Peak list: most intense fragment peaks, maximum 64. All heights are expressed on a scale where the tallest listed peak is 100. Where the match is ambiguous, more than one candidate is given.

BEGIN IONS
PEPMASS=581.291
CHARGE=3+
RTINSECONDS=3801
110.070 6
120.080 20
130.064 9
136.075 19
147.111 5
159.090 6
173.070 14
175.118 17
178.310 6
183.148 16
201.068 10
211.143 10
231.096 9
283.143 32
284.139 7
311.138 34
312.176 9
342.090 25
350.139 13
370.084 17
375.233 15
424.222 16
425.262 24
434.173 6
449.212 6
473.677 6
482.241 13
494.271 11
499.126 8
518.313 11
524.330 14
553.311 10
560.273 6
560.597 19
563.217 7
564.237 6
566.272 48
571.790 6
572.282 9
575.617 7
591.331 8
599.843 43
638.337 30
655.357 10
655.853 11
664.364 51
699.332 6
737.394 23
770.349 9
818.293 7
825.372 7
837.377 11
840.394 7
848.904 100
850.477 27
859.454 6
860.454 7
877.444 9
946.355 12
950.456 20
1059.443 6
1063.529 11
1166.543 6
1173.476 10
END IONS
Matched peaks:
- imm H, 110.070
- imm Y, 136.075
- imm W, 159.090
- y1+, 175.118
- a1+, 201.068
- y2+, 312.176
- y3+, 425.262
- EYR internal, 449.212
- y8++, 518.313
- y4+, 524.330
- parent-NH3+++, 575.617
- y9-NH3++, 591.331
- y9++, 599.843
- y10-H2O++, 655.357
- y10-NH3++, 655.853
- y10++, 664.364
Candidate: C(nem)WEYRQLNVIHR
ID confidence: 0.99
Could also be: none found
PTMs: N-ethylmaleimide on C1
Chemical formula: C78H116N24O20S
Intensity explained: 26%
Order not shown by the fragments: C1-W2, R5-N8

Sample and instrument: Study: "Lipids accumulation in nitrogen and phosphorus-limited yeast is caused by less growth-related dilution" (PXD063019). Species in the dataset: Yarrowia lipolytica and Rhodotorula toruloides. Experimental condition: strain: IFO0880; material: cells; method: label-free data-dependent acquisition, Orbitrap Fusion Lumos. Proteins were subjected to digestion with trypsin. Tandem mass spectra were obtained by HCD.